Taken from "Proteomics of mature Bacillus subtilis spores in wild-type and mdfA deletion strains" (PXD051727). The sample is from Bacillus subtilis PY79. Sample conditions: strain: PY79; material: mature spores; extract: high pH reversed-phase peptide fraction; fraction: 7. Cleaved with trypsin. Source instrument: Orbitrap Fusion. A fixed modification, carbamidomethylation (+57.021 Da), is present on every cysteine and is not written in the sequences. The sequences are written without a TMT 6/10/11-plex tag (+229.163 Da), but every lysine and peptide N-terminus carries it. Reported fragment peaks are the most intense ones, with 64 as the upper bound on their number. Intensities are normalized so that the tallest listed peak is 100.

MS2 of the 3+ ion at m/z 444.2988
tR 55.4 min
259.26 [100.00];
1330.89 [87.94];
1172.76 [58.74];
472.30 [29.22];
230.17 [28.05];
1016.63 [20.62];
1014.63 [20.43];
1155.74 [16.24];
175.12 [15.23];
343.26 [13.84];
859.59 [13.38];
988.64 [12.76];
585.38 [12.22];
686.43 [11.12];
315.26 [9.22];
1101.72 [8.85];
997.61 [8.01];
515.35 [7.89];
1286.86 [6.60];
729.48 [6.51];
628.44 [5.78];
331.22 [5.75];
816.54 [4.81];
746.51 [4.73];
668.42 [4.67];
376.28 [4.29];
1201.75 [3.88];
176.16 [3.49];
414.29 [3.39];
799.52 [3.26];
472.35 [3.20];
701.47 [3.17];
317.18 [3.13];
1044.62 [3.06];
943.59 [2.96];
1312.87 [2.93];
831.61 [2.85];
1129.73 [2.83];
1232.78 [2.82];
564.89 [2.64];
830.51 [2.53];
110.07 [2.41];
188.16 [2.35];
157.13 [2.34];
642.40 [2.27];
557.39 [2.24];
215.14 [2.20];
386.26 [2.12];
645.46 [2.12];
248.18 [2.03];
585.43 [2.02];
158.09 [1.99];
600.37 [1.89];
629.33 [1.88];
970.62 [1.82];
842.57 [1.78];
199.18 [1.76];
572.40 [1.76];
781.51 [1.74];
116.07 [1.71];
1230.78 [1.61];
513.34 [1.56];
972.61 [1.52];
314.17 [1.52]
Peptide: LEITLKR
Estimated confidence: high
Alternatives: none found
Modifications: only the fixed ones; Chemical formula: C55[13C]8H113N13[15N]2O15; Calculated mass: 1329.8750 Da; Share of listed intensity explained: 46%; Bond coverage: 6 of 6; Organism: Bacillus subtilis; Precursor neutral mass: 1329.875 Da
Explained peaks:
* 175.12 = y1 +R
* 645.46 = y3 +LK
* 746.51 = y4 +T
* 859.59 = y5 +I
* 988.64 = y6 +E
* 343.26 = b1 +L
* 472.30 = b2 +E
* 585.38 = b3 +I
* 686.43 = b4 +T
* 799.52 = b5 +L
* 158.09 = y1-NH3
* 515.35 = y2-NH3
* 628.44 = y3-NH3
* 729.48 = y4-NH3
* 842.57 = y5-NH3
* 668.42 = b4-H2O
* 781.51 = b5-H2O
* 315.26 = a1
* 557.39 = a3
* 1330.89 = prec
* 572.40 = int(TLK)
* 230.17 = intact tag